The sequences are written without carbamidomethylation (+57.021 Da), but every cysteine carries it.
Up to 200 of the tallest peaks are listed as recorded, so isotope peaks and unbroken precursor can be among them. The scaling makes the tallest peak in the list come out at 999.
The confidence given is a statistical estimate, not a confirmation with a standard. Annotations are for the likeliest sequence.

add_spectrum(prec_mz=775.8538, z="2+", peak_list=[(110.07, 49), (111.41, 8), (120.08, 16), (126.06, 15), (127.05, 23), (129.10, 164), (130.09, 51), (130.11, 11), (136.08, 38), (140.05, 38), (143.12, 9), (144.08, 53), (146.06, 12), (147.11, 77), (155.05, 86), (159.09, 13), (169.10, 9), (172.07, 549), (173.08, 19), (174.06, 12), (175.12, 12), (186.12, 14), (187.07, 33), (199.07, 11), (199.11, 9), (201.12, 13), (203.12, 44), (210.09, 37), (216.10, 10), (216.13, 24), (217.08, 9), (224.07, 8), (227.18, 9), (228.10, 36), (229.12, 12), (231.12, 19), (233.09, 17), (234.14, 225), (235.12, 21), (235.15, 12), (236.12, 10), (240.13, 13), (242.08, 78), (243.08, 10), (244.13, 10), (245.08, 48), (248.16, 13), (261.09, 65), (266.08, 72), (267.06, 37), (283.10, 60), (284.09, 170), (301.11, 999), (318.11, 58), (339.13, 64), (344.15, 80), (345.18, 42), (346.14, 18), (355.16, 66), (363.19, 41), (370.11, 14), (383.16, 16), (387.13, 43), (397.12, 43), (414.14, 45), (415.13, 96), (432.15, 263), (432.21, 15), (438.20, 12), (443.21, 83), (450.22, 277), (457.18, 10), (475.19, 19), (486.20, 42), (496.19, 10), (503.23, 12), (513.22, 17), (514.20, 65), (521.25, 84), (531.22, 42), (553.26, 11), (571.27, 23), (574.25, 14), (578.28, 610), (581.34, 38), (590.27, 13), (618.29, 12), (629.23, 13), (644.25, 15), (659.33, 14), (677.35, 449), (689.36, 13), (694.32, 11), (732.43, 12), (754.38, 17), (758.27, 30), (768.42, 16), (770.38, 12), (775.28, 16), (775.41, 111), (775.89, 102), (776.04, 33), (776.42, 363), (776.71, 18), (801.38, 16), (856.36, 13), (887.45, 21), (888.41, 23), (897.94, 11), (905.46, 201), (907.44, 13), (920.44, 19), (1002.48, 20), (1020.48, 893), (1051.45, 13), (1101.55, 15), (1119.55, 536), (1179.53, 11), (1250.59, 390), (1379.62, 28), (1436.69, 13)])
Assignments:
* 147.11 = y1
* 234.14 = y2
* 363.19 = y3
* 450.22 = y4
* 521.25 = y5
* 578.28 = y6
* 677.35 = y7
* 905.46 = y9
* 1020.48 = y10
* 1119.55 = y11
* 1250.59 = y12
* 172.07 = b2
* 301.11 = b3
* 432.15 = b4
* 531.22 = b5
* 129.10 = y1-H2O
* 130.09 = y1-NH3
* 216.13 = y2-H2O
* 345.18 = y3-H2O
* 432.21 = y4-H2O
* 887.45 = y9-H2O
* 1002.48 = y10-H2O
* 1101.55 = y11-H2O
* 155.05 = b2-NH3
* 283.10 = b3-H2O
* 284.09 = b3-NH3
* 414.14 = b4-H2O
* 415.13 = b4-NH3
* 513.22 = b5-H2O
* 514.20 = b5-NH3
* 629.23 = b6-NH3
* 758.27 = b7-NH3
* 144.08 = a2
* 503.23 = a5
* 187.07 = GE internal
* 199.07 = SE-H2O internal
* 201.12 = EV-CO internal
* 203.12 = MV-CO internal
* 216.10 = GAS internal
* 217.08 = SE internal
* 229.12 = EV internal
* 231.12 = MV internal
* 233.09 = EM-CO internal
* 243.08 = EM-H2O internal
* 245.08 = DE internal
* 261.09 = EM internal
* 318.11 = GEM internal
* 344.15 = VDE internal
* 346.14 = MVD internal
* 443.21 = VDEV internal
* 475.19 = EMVD internal
* 130.11 = y1-H2O isotope
* 173.08 = b2 isotope
* 235.15 = y2 isotope
Ranking: {"NGEMVDEVVGASESK": "99%"}
Formula: C62H103N17O27S
Calculated mass: 1549.6930 Da
Intensity explained: 79%
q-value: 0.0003
Taxon: Nematostella vectensis

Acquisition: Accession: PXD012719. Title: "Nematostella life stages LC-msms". The material is from Nematostella vectensis. Proteolysis was carried out with trypsin. The mass spectrometer used for acquisition was Q Exactive. Charge deconvolution was applied to those fragments whose charge was readable.